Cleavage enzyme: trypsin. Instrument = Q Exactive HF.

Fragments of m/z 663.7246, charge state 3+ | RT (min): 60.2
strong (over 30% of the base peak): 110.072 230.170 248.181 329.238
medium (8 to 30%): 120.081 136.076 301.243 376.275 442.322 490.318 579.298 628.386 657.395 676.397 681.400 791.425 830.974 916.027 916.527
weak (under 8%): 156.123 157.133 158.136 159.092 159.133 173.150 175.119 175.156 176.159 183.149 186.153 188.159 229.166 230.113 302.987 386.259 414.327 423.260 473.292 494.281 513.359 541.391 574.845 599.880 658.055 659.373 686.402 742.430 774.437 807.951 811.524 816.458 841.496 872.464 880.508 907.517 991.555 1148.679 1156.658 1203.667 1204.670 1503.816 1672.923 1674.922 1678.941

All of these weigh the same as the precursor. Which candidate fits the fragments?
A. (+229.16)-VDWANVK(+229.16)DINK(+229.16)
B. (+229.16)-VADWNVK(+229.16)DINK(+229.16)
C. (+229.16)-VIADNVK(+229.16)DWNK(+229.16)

Candidate C. b and y ions matched: 4 for A, 4 for B and 17 for C.

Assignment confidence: very strong
Labelled peaks: y1 +K(+229.16) at 376.275; y2 +N at 490.318; y3 +W at 676.397; y4 +D at 791.425; y5 +K(+229.16) at 1148.679; y5^2+ at 574.845; y7^2+ +NV at 681.400; y9^2+ +AD at 774.437; y10^2+ +I at 830.974; b1 +(+229.16)-V at 329.238; b2 +I at 442.322; b3 +A at 513.359; b4 +D at 628.386; b5 +N at 742.430; b6 +V at 841.496; b7^2+ +K(+229.16) at 599.880; b8^2+ +D at 657.395; y2-17 at 473.292; y3-17 at 659.373; a1 at 301.243; a2 at 414.327; precursor-17^3+ at 658.055; DNVK(+229.16) internal at 686.402; W immonium at 159.092; whole tag at 230.170